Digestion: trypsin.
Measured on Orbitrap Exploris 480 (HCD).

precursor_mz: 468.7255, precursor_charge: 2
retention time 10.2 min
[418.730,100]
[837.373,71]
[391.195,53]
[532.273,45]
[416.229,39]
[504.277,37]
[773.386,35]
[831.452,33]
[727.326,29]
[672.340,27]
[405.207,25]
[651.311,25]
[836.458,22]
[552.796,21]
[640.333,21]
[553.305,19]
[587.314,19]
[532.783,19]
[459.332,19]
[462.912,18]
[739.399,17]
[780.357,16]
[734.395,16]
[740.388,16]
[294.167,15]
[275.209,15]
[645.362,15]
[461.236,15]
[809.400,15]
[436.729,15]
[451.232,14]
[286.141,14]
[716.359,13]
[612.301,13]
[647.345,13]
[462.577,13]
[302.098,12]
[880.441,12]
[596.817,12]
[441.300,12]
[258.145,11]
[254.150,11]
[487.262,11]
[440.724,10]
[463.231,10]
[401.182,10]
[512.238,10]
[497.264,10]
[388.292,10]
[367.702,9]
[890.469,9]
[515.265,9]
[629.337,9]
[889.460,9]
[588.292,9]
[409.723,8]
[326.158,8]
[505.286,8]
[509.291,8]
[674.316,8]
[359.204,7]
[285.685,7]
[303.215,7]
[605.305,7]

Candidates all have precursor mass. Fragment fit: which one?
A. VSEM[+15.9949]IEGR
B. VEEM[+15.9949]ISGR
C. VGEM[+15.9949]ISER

The answer is C. The number of matched b and y ions is 1 for A, 1 for B and 7 for C.

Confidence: 99%
Annotation:
837.373	y7
391.195	y3
504.277	y4
651.311	y5
587.314	y5-CH4SO
780.357	y6
436.729	parent-CH4SO²⁺
286.141	b3
716.359	y6-CH4SO
258.145	a3
326.158	y5²⁺
Another precursor seems to contribute: LTQALAHGQGASPR/3 at m/z 469.59, with y3 359.204, y5 487.262, y7 672.340, y8 809.400, y9 880.441